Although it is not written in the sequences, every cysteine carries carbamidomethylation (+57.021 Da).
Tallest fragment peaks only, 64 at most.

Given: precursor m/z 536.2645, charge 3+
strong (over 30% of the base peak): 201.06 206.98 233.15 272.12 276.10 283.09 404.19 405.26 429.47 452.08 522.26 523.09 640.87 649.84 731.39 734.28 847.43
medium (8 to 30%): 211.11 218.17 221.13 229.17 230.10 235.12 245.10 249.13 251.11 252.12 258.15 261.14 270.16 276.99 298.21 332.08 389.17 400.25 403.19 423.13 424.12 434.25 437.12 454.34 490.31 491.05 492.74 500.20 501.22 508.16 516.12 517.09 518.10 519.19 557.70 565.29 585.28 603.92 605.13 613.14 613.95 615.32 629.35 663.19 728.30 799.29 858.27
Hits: {"DLSLAYSPGVAEPCK": "probable, 95%"}
Modified residues: only the fixed ones
Molecular formula: C70H111N17O24S
Theoretical neutral mass: 1605.7709 Da
Precursor mass error: +0.5 ppm
Matched intensity: 19%
Bond coverage: 6 of 14
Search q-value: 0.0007
Neutral mass: 1605.772 Da
Residues whose order the peaks leave open: D1-L2, S3-A5, G9-E12, P13-K15
Identified fragments: 201.06 = a(2) | 211.11 = b(2)-H2O | 229.17 = b(2) | 298.21 = b(3)-H2O | 404.19 = y(3) | 429.47 = y(8)²⁺ | 500.20 = b(5) | 663.19 = b(6) | 847.43 = b(8)

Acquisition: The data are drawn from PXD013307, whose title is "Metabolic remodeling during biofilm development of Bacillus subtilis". The sample is from Bacillus subtilis subsp. subtilis NCIB 3610 = ATCC 6051 = DSM 10. The sample: strain: NCIB 3610; material: pellicle biofilm cells; time: 32 h. Digest: trypsin. Fragmentation used: HCD. The fragment scans are low resolution (about ±0.5 m/z).